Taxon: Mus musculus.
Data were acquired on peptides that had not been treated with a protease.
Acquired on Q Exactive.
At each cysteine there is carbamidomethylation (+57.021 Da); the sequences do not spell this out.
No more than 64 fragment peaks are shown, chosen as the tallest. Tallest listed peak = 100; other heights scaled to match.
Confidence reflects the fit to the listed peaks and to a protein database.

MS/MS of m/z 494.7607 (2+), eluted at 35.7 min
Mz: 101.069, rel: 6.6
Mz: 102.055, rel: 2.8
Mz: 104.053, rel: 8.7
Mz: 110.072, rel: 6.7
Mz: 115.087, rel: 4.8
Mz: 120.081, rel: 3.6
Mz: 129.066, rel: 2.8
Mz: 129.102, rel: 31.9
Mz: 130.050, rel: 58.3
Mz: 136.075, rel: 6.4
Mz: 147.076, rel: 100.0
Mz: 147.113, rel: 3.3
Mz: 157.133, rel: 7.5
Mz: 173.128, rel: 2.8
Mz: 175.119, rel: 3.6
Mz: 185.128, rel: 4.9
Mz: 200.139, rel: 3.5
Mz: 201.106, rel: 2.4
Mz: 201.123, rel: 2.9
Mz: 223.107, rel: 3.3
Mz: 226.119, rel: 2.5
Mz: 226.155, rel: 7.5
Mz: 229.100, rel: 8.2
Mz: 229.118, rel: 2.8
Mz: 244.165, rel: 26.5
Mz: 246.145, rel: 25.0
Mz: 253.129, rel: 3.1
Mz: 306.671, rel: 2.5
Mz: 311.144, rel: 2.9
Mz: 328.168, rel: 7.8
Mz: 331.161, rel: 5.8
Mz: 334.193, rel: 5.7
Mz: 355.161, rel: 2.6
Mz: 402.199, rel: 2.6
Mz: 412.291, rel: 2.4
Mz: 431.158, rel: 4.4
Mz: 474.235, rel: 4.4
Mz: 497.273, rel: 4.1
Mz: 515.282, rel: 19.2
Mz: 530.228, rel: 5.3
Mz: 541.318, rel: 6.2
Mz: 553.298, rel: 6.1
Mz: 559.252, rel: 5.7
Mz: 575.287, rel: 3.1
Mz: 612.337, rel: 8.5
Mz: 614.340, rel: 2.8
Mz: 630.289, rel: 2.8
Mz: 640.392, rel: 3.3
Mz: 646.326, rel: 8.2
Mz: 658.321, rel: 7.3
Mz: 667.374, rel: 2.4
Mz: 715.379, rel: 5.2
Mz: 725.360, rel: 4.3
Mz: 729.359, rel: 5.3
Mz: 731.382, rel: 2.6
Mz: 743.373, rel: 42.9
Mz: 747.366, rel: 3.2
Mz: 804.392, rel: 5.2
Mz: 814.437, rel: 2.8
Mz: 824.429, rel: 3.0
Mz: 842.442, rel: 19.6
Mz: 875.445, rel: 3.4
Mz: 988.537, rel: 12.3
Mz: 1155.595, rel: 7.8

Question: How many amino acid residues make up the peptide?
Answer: Residues: 9.

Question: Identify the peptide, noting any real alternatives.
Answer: LAKSDPMVQ, very strong, 99%

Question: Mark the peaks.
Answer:
* 147.076 = y1
* 246.145 = y2
* 474.235 = y4
* 804.392 = y7
* 185.128 = b2
* 515.282 = b5
* 612.337 = b6
* 306.671 = b6²⁺
* 743.373 = b7
* 842.442 = b8
* 129.066 = y1-H2O
* 130.050 = y1-NH3
* 229.118 = y2-NH3
* 497.273 = b5-H2O
* 725.360 = b7-H2O
* 824.429 = b8-H2O
* 157.133 = a2
* 715.379 = a7
* 200.139 = int(AK)
* 201.106 = int(PM-CO)
* 229.100 = int(PM)
* 328.168 = int(PMV)
* 331.161 = int(KSD)
* 402.199 = int(AKSD)
* 431.158 = int(SDPM)
* 104.053 = imm. M

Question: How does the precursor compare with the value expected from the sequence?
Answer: The calculated m/z comes out at 494.7602, for an error of +0.9 ppm.

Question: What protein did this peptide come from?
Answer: Elongation factor 2 (Eef2, P58252), residues 527 to 535.

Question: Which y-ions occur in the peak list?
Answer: y1, y2, y4 and y7.

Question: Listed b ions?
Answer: b2, b5, b6, b7 and b8.